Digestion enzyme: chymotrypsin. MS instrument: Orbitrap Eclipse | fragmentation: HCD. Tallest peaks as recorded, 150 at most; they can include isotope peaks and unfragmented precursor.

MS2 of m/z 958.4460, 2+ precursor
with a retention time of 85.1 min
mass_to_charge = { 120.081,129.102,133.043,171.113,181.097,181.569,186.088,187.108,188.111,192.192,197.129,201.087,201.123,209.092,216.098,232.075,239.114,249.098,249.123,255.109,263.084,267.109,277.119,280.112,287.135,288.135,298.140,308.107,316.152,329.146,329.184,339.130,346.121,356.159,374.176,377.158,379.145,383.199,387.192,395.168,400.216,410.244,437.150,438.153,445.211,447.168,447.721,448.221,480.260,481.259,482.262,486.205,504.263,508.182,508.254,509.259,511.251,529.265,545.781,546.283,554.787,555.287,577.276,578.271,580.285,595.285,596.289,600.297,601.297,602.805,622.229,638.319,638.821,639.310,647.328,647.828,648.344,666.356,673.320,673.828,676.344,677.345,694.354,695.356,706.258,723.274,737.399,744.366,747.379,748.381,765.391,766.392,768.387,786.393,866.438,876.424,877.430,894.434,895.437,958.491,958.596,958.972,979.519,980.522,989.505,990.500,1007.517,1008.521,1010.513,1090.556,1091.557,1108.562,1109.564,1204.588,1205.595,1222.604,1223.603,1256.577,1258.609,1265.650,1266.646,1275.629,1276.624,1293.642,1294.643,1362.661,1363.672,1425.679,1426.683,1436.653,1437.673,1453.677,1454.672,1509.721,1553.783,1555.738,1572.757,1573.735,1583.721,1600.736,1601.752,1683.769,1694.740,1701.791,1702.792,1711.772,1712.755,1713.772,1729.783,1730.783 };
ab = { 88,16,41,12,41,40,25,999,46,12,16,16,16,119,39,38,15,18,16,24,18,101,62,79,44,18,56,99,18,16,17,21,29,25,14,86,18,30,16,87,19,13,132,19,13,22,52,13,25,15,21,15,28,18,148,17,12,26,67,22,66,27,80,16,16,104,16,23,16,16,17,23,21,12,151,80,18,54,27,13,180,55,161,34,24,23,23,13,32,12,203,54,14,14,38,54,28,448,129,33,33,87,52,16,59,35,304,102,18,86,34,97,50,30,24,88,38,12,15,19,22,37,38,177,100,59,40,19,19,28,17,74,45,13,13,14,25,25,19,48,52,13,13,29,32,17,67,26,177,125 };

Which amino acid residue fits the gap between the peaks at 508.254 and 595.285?
Gap of 87.031 observed, consistent with residue mass 87.032 for serine (S).

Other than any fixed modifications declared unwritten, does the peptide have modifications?
Yes, list carbamidomethylation on C13.

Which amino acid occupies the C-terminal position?
Alanine [A].

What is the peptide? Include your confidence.
HEQLSVAEITNAC(cam)FEPA (almost certain)

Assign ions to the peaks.
187.108  y2
894.434  b8
1007.517  b9
765.391  b7
676.344  b6-H2O
1293.642  b12
1729.783  b15
694.354  b6
647.328  b12++
508.254  b4
437.150  int(C(cam)FE)
895.437  b8 iso1
1730.783  b15 iso1
595.285  b5
1008.521  b9 iso1
267.109  b2
1294.643  b12 iso1
308.107  int(C(cam)F)
1108.562  b10
1222.604  b11
120.081  immonium F
395.168  b3
377.158  b3-H2O
1090.556  b10-H2O
577.276  b5-H2O
647.828  b12++ iso1
280.112  int(C(cam)F-CO)
1453.677  b13
1712.755  b15-NH3
545.781  b10-H2O++
554.787  b10++
277.119  int(FE)
989.505  b9-H2O
298.140  y3-H2O
677.345  b6-H2O iso1
666.356  a6
766.392  b7 iso1
876.424  b8-H2O
979.519  a9
1601.752  b14 iso1
447.721  b8++
1109.564  b10 iso1
1600.736  b14
188.111  y2 iso1
1454.672  b13 iso1
287.135  int(TNA)
133.043  immonium C(cam)
216.098  int(TN)
1223.603  b11 iso1
866.438  a8
232.075  int(AC(cam))
1276.624  b12-NH3
1275.629  b12-H2O
990.500  b9-H2O iso1
1091.557  b10-H2O iso1
695.356  b6 iso1
1702.792  a15 iso1
747.379  b7-H2O
1204.588  b11-H2O
346.121  int(NAC(cam))
1701.791  a15
877.430  b8-H2O iso1
504.263  b9++
1436.653  b13-NH3
555.287  b10++ iso1
1713.772  b15-NH3 iso1
480.260  a4
186.088  int(NA)
1572.757  a14
1205.595  b11-H2O iso1
638.319  b12-H2O++
737.399  a7
546.283  b10-H2O++ iso1
1266.646  a12 iso1
447.168  int(TNAC(cam))
638.821  b12-H2O++ iso1
438.153  int(C(cam)FE) iso1
1265.650  a12
1583.721  b14-NH3
1425.679  a13
1426.683  a13 iso1
379.145  int(AC(cam)F)
249.098  b2-H2O
316.152  y3
329.184  int(QLS)
509.259  b4 iso1
1711.772  b15-H2O
980.522  a9 iso1
249.123  int(FE-CO)
602.805  b11-H2O++
201.087  int(AE)
596.289  b5 iso1
201.123  int(LS)
239.114  a2
481.259  a4 iso1
445.211  y4-H2O
448.221  b8++ iso1
171.113  int(VA)
748.381  b7-H2O iso1

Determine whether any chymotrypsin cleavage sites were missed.
2 (after L4 and F14).

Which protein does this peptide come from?
Tubulin alpha-1A chain (TUBA1A, Q71U36), residues 283 to 299; number of other genes with the same peptide: 4.

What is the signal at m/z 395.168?
The peak at m/z 395.168 is the ion b3, which here means the first 3 residues (HEQ), charge 1+.

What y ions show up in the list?
y2 and y3.